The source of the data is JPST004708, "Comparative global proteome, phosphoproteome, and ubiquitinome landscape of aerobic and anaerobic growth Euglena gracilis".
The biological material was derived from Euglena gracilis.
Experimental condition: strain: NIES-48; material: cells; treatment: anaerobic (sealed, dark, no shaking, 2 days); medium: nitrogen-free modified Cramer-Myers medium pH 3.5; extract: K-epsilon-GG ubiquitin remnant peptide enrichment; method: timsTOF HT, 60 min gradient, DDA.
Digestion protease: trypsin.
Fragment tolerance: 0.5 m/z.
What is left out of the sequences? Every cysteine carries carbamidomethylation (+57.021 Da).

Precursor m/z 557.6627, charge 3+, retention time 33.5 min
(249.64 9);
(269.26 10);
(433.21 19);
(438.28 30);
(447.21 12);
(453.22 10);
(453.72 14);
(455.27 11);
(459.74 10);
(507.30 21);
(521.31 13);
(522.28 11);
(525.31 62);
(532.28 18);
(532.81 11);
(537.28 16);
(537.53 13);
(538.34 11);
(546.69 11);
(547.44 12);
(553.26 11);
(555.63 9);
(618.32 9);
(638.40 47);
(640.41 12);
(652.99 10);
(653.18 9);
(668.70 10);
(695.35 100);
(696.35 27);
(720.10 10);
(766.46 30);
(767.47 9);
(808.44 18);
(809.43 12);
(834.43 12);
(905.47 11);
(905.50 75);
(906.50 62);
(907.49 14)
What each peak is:
- y4, 433.21
- y5 +V, 532.28
- y6 +Y, 695.35
- y7 +L, 808.44
- y8 +P, 905.50
- y8++, 453.72
- b5, 525.31
- b6 +L, 638.40
- b7 +Q, 766.46
- b5-H2O, 507.30
- y6 isotope, 696.35
- b7 isotope, 767.47
Suggested sequence: SLKPVLQPLYVNTAK
Assignment confidence: 0.99
Mods: none
Chemical formula: C78H131N19O21
Calculated mass: 1669.9767 Da
Matched intensity: 53%
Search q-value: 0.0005